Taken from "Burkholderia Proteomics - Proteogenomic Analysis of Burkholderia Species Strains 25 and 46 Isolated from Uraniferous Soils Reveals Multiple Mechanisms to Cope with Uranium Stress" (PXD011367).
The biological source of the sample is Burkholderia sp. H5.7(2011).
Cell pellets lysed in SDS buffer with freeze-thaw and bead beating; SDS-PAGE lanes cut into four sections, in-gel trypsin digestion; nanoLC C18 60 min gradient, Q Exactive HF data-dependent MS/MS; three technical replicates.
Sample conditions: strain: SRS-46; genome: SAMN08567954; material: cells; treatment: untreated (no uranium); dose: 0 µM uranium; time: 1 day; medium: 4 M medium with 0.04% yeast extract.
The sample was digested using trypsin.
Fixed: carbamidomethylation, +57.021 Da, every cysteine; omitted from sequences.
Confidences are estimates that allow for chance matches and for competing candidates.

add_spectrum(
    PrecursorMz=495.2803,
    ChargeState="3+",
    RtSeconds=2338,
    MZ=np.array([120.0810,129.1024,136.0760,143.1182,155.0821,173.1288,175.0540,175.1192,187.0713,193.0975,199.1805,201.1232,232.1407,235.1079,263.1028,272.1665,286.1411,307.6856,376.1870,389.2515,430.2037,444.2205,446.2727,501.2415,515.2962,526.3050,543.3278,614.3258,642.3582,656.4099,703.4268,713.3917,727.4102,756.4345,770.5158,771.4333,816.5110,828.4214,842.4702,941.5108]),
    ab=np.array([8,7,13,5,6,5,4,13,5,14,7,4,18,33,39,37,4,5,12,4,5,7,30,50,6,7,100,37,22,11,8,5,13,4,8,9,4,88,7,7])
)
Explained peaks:
y1: 175.1192
y3: 389.2515
y4: 446.2727
y5: 543.3278
y5 2+: 272.1665
y6: 656.4099
y7: 771.4333
y8: 842.4702
b4: 430.2037
b6: 642.3582
b7: 713.3917
b8: 828.4214
b9: 941.5108
PG internal: 155.0821
DA internal: 187.0713
VAD internal: 286.1411
Top hit: SRDALVADLPGLTR
Probability: 99%
Modified residues: none
Intensity explained: 53%
Bonds covered: 8 of 13
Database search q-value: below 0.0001
Measured neutral mass: 1482.819 Da
Order taken from the database: S1-A4, L5-V6, L12-T13